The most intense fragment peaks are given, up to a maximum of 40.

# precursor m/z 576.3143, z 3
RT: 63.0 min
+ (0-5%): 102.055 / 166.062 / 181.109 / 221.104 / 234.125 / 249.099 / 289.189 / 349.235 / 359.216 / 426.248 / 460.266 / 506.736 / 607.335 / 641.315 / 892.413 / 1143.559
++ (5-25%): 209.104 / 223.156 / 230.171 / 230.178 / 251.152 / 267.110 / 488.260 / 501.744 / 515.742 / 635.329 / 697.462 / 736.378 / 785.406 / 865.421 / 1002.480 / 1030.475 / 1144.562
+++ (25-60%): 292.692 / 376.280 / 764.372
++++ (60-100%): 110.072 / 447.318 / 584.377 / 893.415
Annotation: 376.280 y1; 447.318 y2; 584.377 y3; 292.692 y3 2+; 697.462 y4; 349.235 y4 2+; 359.216 b1; 488.260 b2; 635.329 b3; 764.372 b4; 893.415 b5; 1030.475 b6; 515.742 b6 2+; 1143.559 b7; 506.736 b6-H2O 2+; 460.266 a2; 607.335 a3; 736.378 a4; 865.421 a5; 1002.480 a6; 181.109 int. HA-CO; 209.104 int. HA; 223.156 int. HI-CO; 249.099 int. EH-H2O; 251.152 int. HI; 267.110 int. EH; 102.055 imm(E); 110.072 imm(H); 230.171 tag ion; 1144.562 b7 iso1
Sequence: [+229.1629]-EEFEEHIHAK[+229.1629]
Certainty: 0.99
Modified residues: a TMT 6/10/11-plex tag on the N-terminus and a TMT 6/10/11-plex tag on K10; Calculated mass: 1725.9092 Da; Mass error: +6.9 ppm; Matched intensity: 94%; Protein: NADH dehydrogenase (Quinone) (Dhaf_1397, B8FNS8)

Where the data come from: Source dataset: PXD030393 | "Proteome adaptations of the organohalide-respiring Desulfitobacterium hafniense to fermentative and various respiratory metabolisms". Material from Desulfitobacterium hafniense DCB-2 was analysed. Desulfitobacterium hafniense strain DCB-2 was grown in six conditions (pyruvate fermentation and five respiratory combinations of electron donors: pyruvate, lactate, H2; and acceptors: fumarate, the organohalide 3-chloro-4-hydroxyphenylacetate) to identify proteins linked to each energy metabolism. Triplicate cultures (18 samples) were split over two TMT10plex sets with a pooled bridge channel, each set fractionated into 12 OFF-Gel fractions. Proteolytic enzyme: trypsin. The instrument was Orbitrap Fusion Lumos, and the fragmentation method was HCD.